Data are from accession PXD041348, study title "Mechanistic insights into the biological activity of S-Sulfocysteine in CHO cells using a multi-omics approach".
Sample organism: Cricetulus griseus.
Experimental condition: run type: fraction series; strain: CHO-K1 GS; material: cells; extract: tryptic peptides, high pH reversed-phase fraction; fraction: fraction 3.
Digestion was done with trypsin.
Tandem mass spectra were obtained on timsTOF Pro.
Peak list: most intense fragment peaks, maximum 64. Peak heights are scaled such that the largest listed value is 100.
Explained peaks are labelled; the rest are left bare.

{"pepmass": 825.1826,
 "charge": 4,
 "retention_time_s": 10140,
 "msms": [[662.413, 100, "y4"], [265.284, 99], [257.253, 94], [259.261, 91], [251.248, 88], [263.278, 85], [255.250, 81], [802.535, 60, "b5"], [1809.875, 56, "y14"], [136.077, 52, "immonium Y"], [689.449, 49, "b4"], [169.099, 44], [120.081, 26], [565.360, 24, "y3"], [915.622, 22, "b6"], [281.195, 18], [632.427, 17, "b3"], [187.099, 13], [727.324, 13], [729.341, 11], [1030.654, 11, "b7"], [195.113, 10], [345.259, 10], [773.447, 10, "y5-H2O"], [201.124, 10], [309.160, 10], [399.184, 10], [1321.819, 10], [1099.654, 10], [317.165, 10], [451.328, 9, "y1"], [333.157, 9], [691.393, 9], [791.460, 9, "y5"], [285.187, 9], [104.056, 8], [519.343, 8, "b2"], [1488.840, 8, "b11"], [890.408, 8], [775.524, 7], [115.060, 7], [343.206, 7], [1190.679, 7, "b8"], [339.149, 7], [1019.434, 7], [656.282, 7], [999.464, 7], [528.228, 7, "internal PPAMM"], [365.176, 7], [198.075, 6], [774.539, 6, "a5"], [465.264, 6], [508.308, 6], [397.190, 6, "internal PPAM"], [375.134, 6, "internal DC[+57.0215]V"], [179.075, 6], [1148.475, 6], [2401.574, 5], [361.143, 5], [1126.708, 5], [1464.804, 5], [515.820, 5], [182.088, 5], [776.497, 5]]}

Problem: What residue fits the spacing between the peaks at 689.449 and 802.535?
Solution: A gap of 113.086 fits leucine or isoleucine (L/I), residue mass 113.084.

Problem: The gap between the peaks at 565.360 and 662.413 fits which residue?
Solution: Gap of 97.053 observed, consistent with residue mass 97.053 for proline (P).

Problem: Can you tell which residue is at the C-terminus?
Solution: Lysine (K)

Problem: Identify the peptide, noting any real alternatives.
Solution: [+304.2071]-TLLGIIDC[+57.0215]VQAPPAMMQAYEEPGGK[+304.2071]
Assignment confidence: 0.99
Runners-up: nothing close

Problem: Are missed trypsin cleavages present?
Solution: There are none.

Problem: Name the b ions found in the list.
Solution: b2, b3, b4, b5, b6, b7, b8 and b11.

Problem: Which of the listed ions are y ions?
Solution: y1, y3, y4, y5 and y14.